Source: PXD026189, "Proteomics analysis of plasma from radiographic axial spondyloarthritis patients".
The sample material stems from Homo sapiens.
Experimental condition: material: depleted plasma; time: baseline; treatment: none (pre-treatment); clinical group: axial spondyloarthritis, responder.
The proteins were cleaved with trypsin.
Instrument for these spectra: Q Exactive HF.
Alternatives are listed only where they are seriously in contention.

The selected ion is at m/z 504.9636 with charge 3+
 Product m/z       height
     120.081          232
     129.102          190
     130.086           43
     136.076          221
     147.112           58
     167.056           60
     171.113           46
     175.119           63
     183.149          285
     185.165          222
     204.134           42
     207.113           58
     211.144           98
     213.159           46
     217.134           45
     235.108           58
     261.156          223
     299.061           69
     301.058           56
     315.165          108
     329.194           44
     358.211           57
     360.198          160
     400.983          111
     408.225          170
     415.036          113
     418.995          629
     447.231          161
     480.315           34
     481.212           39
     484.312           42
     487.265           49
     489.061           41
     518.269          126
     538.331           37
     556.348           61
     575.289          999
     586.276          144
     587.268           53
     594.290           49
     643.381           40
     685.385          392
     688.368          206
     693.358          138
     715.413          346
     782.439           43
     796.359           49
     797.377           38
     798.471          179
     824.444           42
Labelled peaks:
- y1 +K, 147.112
- y2 +G, 204.134
- y3 +G, 261.156
- y4 +F, 408.225
- y7 +PLP, 715.413
- y7²⁺, 358.211
- b3 +NSL, 315.165
- b5 +KI, 556.348
- b6 +E, 685.385
- b7 +I, 798.471
- y1-H2O, 129.102
- y1-NH3, 130.086
- b5-H2O, 538.331
- int LKIE, 484.312
- imm F, 120.081
Call: NSLKIEIPLPFGGK [0.99]
Elemental formula: C71H117N17O19
Monoisotopic mass: 1511.8712 Da
Precursor mass error: -1.4 ppm
Share of listed intensity explained: 32%
Bonds covered: 8 of 13
From protein: Apolipoprotein B-100 (APOB, P04114)
Position in protein: 1292-1305
Residues the ladder does not order: N1-L3, K4-I5, P8-P10